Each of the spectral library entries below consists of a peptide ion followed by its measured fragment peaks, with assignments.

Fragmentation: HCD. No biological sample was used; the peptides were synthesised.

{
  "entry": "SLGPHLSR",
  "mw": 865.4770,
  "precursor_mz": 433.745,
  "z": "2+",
  "data": {"110.07": [1, "imm(H)"], "120.08": 2, "127.09": [2, "int(GP-CO)"], "155.08": [1, "int(GP)"], "173.13": [55, "a2"], "175.12": [3, "y1"], "201.12": [15, "b2"], "235.12": [2, "int(PH)"], "256.65": [20, "y4++"], "258.14": [5, "b3"], "262.15": [7, "y2"], "274.13": 1, "292.14": [2, "int(GPH)"], "296.17": [1, "y5-H2O++"], "305.18": [31, "y5++"], "316.17": 5, "324.68": [3, "y6-H2O++"], "333.69": [100, "y6++"], "375.23": [12, "y3"], "390.23": [16, "y7++"], "405.23": [1, "int(LGPH)"], "407.22": 6, "416.23": 2, "424.74": [7, "precursor-H2O++"], "464.26": [1, "a5"], "474.25": [1, "b5-H2O"], "492.26": [2, "b5"], "512.29": [9, "y4"], "590.31": 1, "605.34": [1, "b6"], "609.35": [13, "y5"], "649.34": [2, "y6-NH3"], "666.37": [46, "y6"]}
}
Estimated confidence: 0.99

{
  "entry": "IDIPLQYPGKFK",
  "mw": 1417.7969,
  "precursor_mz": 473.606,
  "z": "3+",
  "data": {"136.08": [7, "imm(Y)"], "147.11": [1, "y1"], "183.11": 2, "183.15": [4, "int(IP-CO)"], "201.12": [9, "a2"], "211.14": [5, "int(IP)"], "229.12": [17, "b2"], "288.68": [4, "y5++"], "294.18": [2, "y2"], "339.20": [6, "int(PLQ)"], "340.70": 1, "342.20": [3, "b3"], "359.87": [2, "y9+++"], "397.57": [1, "y10+++"], "439.25": [2, "b4"], "479.30": [1, "y4"], "490.78": [3, "y8++"], "502.27": [2, "int(PLQY)"], "530.30": 2, "530.80": [3, "y9-NH3++"], "539.31": [100, "y9++"], "552.34": [2, "b5"], "558.34": 1, "567.31": 2, "576.35": [17, "y5"], "586.85": 1, "595.85": [31, "y10++"], "644.36": [1, "y11-H2O++"], "653.36": [22, "y11++"], "680.40": [3, "b6"], "739.41": [8, "y6"], "850.45": [2, "y7-NH3"], "867.47": [6, "y7"], "980.55": [2, "y8"], "1077.61": [4, "y9"]}
}
Estimated confidence: 0.99